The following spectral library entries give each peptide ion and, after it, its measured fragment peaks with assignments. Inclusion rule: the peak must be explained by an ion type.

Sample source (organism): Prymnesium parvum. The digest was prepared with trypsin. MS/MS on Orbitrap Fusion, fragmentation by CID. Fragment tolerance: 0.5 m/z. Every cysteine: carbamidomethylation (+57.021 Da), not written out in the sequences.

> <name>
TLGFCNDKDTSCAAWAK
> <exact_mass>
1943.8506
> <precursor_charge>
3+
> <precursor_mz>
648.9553
mass/charge | norm. int. | assignment
187.22 | 70 | a2
215.16 | 67 | b2
272.10 | 33 | b3
546.27 | 30 | y5
615.27 | 20 | y16(3+)
706.37 | 40 | y6
763.79 | 94 | y13(2+)
793.34 | 45 | y7
837.37 | 63 | y14(2+)
856.91 | 57 | y15-H2O(2+)
865.91 | 999 | y15(2+)
894.42 | 12 | y8
Posterior probability: 99%

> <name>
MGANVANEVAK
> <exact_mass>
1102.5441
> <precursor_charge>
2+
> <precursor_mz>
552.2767
mass/charge | norm. int. | assignment
189.13 | 37 | b2
218.10 | 46 | y2
260.14 | 110 | b3
317.26 | 52 | y3
357.14 | 58 | b4-NH3
374.12 | 118 | b4
428.19 | 163 | y4-H2O
445.26 | 90 | a5
446.26 | 39 | y4
456.17 | 300 | b5-NH3
473.25 | 271 | b5
527.25 | 62 | b6-NH3
543.25 | 364 | prec-H2O(2+)
560.29 | 151 | y5
631.40 | 999 | y6
641.24 | 37 | b7-NH3
730.43 | 188 | y7
770.36 | 23 | b8-NH3
844.54 | 224 | y8
886.42 | 43 | b9
915.50 | 56 | y9
940.48 | 30 | b10-NH3
957.42 | 66 | b10
972.59 | 135 | y10
Posterior probability: 99%

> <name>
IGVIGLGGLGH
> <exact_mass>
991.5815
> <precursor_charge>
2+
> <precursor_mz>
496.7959
mass/charge | norm. int. | assignment
156.05 | 22 | y1
171.14 | 63 | b2
213.10 | 57 | y2
270.20 | 385 | b3
326.22 | 34 | y3
355.29 | 315 | a4
383.25 | 494 | y4 or b4
411.74 | 72 | y9(2+)
440.29 | 779 | y5
441.19 | 172 | y5 iso1
487.87 | 50 | prec-H2O(2+)
525.36 | 69 | a6
553.41 | 432 | y6 or b6
592.42 | 30 | b7-H2O
610.37 | 999 | y7
611.35 | 364 | y7 iso1
723.46 | 455 | y8
724.43 | 197 | y8 iso1
780.54 | 43 | b9
781.52 | 16 | b9 iso1
822.55 | 59 | y9
823.49 | 34 | y9 iso1
837.45 | 21 | b10
879.44 | 35 | y10
Posterior probability: 99%

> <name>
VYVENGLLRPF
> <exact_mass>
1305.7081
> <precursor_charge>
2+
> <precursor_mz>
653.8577
mass/charge | norm. int. | assignment
235.19 | 41 | a2
263.16 | 528 | y2 or b2
362.20 | 90 | b3
419.24 | 258 | y3
491.26 | 37 | b4
522.74 | 140 | y9(2+) or b9(2+)
532.34 | 121 | y4
605.29 | 29 | b5
644.83 | 403 | prec-H2O(2+)
702.45 | 56 | y6
758.36 | 46 | b7-NH3
775.34 | 46 | b7
816.54 | 76 | y7
871.42 | 60 | b8-NH3
888.51 | 143 | b8
927.49 | 23 | y8-H2O
945.56 | 147 | y8
1044.61 | 999 | y9
Posterior probability: 99%